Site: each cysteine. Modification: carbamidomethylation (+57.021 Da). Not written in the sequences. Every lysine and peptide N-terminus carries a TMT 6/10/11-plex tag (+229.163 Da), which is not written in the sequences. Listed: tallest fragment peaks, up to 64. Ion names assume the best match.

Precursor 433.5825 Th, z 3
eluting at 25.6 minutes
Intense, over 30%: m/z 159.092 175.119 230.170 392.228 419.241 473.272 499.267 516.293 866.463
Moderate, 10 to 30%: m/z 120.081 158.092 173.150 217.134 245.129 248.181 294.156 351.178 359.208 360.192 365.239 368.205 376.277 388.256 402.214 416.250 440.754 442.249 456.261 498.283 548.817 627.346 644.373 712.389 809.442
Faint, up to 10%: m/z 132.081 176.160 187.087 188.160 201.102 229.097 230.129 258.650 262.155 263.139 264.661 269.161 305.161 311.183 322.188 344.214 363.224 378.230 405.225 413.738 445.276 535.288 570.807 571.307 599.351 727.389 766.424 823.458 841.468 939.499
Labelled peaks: 175.119 [y1], 322.188 [y2], 419.241 [y3], 516.293 [y4], 258.650 [y4²⁺], 413.738 [y7²⁺], 442.249 [y8²⁺], 416.250 [b1], 473.272 [b2], 627.346 [b4], 392.228 [b5²⁺], 440.754 [b6²⁺], 158.092 [y1-NH3], 305.161 [y2-NH3], 402.214 [y3-NH3], 498.283 [y4-H2O], 499.267 [y4-NH3], 712.389 [y6-NH3], 809.442 [y7-NH3], 405.225 [y7-NH3²⁺], 866.463 [y8-NH3], 766.424 [b5-NH3], 388.256 [a1], 445.276 [a2], 599.351 [a4], 217.134 [int PF-CO], 245.129 [int PF], 311.183 [int PGR], 368.205 [int GPGR], 120.081 [F immonium], 159.092 [W immonium], 230.170 [cleaved tag]
Call: WGPGRPPFR 99%
Modifications: only the fixed ones | Formula: C59[13C]4H92N17[15N]O12 | Calculated mass: 1297.7247 Da | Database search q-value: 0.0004 | Organism: Rattus norvegicus | Order not fixed by the main ion series: P3-G4

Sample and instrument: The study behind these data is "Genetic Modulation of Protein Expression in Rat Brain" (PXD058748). The sample comes from Rattus norvegicus. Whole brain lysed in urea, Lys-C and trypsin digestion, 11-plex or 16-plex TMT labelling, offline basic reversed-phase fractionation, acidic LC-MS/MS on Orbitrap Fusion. Conditions of this sample: material: whole brain. Protein digestion was performed with trypsin. Fragmentation by HCD; spectra measured on Orbitrap Fusion.